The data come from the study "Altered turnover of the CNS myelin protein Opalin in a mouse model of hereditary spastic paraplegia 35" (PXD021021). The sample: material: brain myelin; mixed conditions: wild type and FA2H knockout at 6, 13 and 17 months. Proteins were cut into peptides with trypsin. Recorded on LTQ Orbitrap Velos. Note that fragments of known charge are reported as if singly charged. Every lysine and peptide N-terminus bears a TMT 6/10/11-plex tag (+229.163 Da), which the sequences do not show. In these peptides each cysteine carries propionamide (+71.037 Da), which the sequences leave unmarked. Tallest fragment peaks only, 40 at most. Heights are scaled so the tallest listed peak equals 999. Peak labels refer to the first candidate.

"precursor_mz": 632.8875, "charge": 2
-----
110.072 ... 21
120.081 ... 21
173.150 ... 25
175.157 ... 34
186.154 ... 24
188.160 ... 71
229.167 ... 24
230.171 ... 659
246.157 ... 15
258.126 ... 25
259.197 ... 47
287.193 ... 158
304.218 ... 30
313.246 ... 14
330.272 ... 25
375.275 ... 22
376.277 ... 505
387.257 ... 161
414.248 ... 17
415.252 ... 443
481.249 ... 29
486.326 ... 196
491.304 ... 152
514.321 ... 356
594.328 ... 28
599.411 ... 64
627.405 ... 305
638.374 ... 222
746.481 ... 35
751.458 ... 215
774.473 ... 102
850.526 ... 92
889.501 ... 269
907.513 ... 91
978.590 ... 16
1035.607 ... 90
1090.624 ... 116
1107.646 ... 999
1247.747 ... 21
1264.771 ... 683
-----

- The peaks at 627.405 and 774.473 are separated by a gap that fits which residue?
  The distance between the peaks is 147.068, which fits the residue mass of phenylalanine (F), 147.068.

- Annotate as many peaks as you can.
  - 376.28: y1 +K
- 491.30: y2 +D
- 638.37: y3 +F
- 751.46: y4 +L
- 850.53: y5 +V
- 978.59: y6 +Q
- 287.19: b1 +G
- 415.25: b2 +Q
- 514.32: b3 +V
- 627.41: b4 +L
- 774.47: b5 +F
- 889.50: b6 +D
- 259.20: a1
- 387.26: a2
- 486.33: a3
- 599.41: a4
- 746.48: a5
- 1264.77: prec
- 120.08: immonium F
- 230.17: intact tag

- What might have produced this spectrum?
    GQVLFDK, probability 99%

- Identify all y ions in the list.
  y1, y2, y3, y4, y5 and y6.

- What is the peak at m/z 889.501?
  What appears at m/z 889.501 is b6, namely the first 6 residues (GQVLFD), charge 1+.